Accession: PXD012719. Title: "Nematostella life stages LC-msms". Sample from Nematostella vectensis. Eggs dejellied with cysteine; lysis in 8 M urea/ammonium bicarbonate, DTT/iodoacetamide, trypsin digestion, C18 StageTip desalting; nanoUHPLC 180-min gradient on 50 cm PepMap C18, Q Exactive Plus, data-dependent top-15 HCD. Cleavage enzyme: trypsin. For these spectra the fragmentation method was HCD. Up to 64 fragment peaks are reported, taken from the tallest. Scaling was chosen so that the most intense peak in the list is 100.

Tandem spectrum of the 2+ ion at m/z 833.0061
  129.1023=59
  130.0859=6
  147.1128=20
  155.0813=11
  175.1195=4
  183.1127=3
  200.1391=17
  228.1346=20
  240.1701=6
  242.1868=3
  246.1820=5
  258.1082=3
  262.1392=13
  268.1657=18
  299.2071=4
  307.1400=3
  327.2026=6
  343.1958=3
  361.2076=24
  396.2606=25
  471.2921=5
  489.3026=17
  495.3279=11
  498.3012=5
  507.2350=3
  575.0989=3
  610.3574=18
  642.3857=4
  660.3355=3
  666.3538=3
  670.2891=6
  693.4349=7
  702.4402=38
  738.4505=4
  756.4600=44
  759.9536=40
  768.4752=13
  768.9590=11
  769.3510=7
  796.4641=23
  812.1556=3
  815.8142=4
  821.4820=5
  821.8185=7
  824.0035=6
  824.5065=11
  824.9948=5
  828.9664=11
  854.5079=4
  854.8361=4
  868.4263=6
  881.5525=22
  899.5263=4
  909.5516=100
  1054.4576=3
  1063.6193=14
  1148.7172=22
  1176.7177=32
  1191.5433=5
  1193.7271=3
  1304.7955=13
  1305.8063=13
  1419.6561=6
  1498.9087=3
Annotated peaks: 129.10 -> y1-H2O, 130.09 -> y1-NH3, 147.11 -> y1, 155.08 -> int. PG, 242.19 -> int. IK, 262.14 -> y2, 268.17 -> int. IPG, 299.21 -> int. GIK, 343.20 -> y3-H2O, 361.21 -> y3, 396.26 -> int. PGIK, 471.29 -> y4-H2O, 489.30 -> y4, 495.33 -> int. PGIKV, 498.30 -> b4, 610.36 -> int. PGIKVD, 642.39 -> y6-NH3, 666.35 -> b6-NH3, 693.43 -> b13-H2O++, 702.44 -> b13++, 738.45 -> y7-H2O, 756.46 -> y7, 759.95 -> b14++, 768.48 -> a7, 796.46 -> b7, 824.00 -> parent-H2O++, 824.51 -> parent-H2O++ M+1, 881.55 -> a8, 909.55 -> b8, 1063.62 -> b10, 1148.72 -> a11, 1176.72 -> b11, 1304.80 -> b12, 1305.81 -> b12 M+1
Candidate: LLRDQGIIPGIKVDK (0.99)
Mods: none
Molecular formula: C75H133N21O21
Theoretical neutral mass: 1663.9985 Da
Mass error: -0.5 ppm
Share of listed intensity explained: 79%
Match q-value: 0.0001
Protein: Fructose-bisphosphate aldolase (NEMVEDRAFT_v1g244812, A7SF13)
Protein's organism: Nematostella vectensis
Neutral mass: 1663.998 Da